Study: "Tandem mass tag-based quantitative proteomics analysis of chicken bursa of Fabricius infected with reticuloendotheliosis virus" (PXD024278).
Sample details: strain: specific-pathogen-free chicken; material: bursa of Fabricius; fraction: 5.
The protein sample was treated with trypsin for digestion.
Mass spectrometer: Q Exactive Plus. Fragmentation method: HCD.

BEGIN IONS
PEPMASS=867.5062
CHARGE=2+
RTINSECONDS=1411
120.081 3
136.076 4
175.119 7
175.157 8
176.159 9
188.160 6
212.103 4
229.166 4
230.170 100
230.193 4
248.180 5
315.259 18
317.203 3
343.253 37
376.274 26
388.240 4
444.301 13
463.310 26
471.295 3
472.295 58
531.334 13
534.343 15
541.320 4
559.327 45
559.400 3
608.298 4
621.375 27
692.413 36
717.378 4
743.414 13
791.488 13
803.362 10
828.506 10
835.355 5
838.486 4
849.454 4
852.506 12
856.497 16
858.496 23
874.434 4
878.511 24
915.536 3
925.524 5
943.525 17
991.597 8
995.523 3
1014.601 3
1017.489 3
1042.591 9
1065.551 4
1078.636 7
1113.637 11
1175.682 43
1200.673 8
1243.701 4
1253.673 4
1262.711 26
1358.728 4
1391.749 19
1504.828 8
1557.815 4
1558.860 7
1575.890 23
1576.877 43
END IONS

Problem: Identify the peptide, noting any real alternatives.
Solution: {"[+229.1629]-LESPSLSVASASK[+229.1629]": "secure, 99%"}

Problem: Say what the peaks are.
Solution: 230.17 = cleaved tag, 472.30 = b2, 559.33 = b3, 1175.68 = y10, 343.25 = b1, 692.41 = y5, 621.38 = y4, 376.27 = y1, 463.31 = y2, 1262.71 = y11, 878.51 = y7, 858.50 = prec-H2O^2, 1391.75 = y12, 315.26 = a1, 943.53 = b7, 856.50 = b6, 534.34 = y3, 791.49 = y6, 444.30 = a2, 531.33 = a3, 743.41 = b5, 1113.64 = b9, 828.51 = a6, 1042.59 = b8, 991.60 = y8, 1200.67 = b10, 1078.64 = y9, 925.52 = b7-H2O, 1358.73 = b12, 838.49 = b6-H2O, 541.32 = b3-H2O, 915.54 = a7, 1014.60 = a8

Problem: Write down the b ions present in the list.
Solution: b1, b2, b3, b5, b6, b7, b8, b9, b10 and b12.

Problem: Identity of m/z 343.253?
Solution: m/z 343.253 is identified as b1, representing the first residue (L), charge 1+.

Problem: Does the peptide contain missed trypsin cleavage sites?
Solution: No site was missed.

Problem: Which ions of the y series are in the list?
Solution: y1, y2, y3, y4, y5, y6, y7, y8, y9, y10, y11 and y12.